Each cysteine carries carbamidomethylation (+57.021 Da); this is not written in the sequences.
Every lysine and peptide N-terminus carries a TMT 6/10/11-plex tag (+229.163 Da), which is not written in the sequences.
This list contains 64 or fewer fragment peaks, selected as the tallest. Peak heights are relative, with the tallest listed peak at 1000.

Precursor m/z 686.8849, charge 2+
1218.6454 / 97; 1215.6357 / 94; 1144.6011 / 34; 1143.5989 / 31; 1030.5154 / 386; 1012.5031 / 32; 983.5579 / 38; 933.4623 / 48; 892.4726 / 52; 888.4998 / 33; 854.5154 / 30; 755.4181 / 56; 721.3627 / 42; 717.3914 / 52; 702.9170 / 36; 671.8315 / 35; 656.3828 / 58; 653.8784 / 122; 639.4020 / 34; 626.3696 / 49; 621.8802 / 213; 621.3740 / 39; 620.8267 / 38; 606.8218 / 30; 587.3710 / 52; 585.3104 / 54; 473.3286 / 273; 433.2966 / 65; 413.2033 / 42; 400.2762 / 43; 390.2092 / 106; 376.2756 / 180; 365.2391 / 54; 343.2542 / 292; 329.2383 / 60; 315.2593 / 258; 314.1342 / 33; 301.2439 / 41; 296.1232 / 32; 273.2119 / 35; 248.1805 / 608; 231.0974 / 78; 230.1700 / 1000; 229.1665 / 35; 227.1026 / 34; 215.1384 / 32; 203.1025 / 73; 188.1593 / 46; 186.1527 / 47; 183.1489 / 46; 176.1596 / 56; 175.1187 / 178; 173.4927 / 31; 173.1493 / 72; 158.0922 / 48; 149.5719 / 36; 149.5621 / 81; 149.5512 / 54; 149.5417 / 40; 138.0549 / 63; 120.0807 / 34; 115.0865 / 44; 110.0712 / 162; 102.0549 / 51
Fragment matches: 175.1187: y1 +R; 390.2092: y4 +GSA; 717.3914: y7 +VVE; 933.4623: y9 +SE; 1030.5154: y10 +P; 343.2542: b1 +L; 656.3828: b4 +PSE; 854.5154: b6 +VV; 983.5579: b7 +E; 158.0922: y1-17; 1012.5031: y10-18; 315.2593: a1; 296.1232: internal PSE-18; 314.1342: internal PSE; 413.2033: internal PSEV; 102.0549: imm. E; 230.1700: whole tag
ID: LPSEVVEGSAR
Est. probability: 99%
Modifications: only the fixed ones | Chemical formula: C56[13C]4H102N15[15N]O20 | Mass error: -0.6 ppm | Matched intensity: 43%

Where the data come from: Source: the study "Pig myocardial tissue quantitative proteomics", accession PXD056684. Species of origin: Sus scrofa domesticus. Sample conditions: strain: Large White; material: myocardial tissue. Proteins were digested with trypsin. Fragmentation: HCD; instrument: Orbitrap Fusion.